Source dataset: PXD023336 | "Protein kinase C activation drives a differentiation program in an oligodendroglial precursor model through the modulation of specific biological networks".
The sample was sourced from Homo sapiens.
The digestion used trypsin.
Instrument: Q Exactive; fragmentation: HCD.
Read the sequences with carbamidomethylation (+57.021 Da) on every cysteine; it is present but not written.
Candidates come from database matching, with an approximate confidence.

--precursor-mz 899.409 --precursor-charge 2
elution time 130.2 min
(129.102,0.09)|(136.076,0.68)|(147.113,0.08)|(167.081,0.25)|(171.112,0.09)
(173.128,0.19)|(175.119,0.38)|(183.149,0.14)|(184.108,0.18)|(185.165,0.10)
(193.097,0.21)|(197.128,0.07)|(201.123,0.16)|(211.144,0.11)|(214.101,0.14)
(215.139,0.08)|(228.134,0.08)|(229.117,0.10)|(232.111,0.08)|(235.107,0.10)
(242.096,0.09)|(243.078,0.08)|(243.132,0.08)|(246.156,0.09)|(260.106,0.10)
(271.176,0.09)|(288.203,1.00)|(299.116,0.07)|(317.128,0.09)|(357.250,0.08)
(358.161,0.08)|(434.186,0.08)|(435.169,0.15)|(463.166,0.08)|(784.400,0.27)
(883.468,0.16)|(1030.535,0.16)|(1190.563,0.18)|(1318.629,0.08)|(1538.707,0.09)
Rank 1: QMGYQCFVSFFDLR 99%
PTMs: only the fixed ones
Elemental formula: C82H116N20O22S2
Calculated monoisotopic mass: 1796.8014 Da
Explained intensity: 63%
Bond coverage: 9 of 13
Protein match: Eukaryotic translation initiation factor 3 subunit I (EIF3I, Q13347)
Residues: 115-128
Species: Homo sapiens
Observed mass: 1796.803 Da
Residues the ladder does not order: Q1-M2, S9-D12
Matched peaks: immonium Y (136.076), y1 (175.119), int DL-CO (201.123), int DL (229.117), a2 (232.111), int SF (235.107), b2-H2O (242.096), b2-NH3 (243.078), b2 (260.106), y2-NH3 (271.176), y2 (288.203), b3-H2O (299.116), b3 (317.128), b4-NH3 (463.166), y6 (784.400), y7 (883.468), y8 (1030.535), y9 (1190.563), y10 (1318.629), y12 (1538.707)